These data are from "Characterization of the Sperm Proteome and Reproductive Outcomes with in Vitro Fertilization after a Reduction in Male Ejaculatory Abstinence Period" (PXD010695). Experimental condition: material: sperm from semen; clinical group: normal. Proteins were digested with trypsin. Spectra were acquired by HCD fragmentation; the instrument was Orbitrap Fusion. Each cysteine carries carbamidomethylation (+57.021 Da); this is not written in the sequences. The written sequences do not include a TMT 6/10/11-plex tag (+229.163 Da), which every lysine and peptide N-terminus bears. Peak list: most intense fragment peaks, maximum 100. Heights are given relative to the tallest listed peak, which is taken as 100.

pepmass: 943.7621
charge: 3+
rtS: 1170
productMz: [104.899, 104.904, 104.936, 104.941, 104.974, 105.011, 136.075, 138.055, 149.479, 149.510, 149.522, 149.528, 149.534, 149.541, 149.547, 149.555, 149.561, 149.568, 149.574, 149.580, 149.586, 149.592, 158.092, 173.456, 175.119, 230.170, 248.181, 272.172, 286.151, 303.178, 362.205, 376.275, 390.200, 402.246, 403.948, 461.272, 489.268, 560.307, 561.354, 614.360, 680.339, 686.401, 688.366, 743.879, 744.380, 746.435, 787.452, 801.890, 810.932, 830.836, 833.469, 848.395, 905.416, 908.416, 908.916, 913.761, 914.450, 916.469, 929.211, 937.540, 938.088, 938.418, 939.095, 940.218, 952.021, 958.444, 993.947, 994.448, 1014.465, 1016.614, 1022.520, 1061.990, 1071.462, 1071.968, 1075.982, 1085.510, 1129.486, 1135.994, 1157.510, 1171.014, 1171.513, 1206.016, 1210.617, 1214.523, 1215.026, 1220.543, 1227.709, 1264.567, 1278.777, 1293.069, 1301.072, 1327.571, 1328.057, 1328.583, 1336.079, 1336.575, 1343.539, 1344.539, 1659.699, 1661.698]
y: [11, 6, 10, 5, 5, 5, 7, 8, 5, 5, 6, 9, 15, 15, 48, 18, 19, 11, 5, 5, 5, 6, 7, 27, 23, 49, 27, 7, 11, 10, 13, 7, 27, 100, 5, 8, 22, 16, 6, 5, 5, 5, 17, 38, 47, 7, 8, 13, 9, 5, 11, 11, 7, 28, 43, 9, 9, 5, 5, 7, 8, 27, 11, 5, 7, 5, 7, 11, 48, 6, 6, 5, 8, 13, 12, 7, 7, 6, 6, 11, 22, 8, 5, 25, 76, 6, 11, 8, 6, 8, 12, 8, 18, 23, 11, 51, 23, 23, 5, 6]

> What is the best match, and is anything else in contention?
1. CVAQCGCYDKDGNYYDVGAR [99%]

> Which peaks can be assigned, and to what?
402.246 → y4
230.170 → cleaved tag
1014.465 → y9
744.380 → y11 2+ isotope
908.916 → b11 2+ isotope
743.879 → y11 2+
908.416 → b11 2+
390.200 → b1
938.418 → precursor-NH3 3+ isotope
1214.523 → b16 2+
175.119 → y1
1344.539 → b9 isotope
1343.539 → b9
1171.513 → y18 2+ isotope
489.268 → b2
688.366 → b4
560.307 → b3
362.205 → a1
1071.968 → y16 2+ isotope
994.448 → b13 2+ isotope
848.395 → b5
286.151 → y3-NH3
1171.014 → y18 2+
303.178 → y3
1206.016 → b16-NH3 2+
938.088 → precursor-NH3 3+
461.272 → a2
1071.462 → y16 2+
1129.486 → y10
905.416 → b6
993.947 → b13 2+
136.075 → Imm-Y
158.092 → y1-NH3
1220.543 → y19 2+
680.339 → y6

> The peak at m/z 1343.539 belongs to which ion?
The m/z 1343.539 peak is b9, meaning the first 9 residues (CVAQCGCYD), charge 1+.

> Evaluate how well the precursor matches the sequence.
The error is -2.7 ppm relative to the theoretical m/z of 943.7647.

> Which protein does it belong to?
Mucin-5B (MUC5B, Q9HC84), residues 1214 to 1233.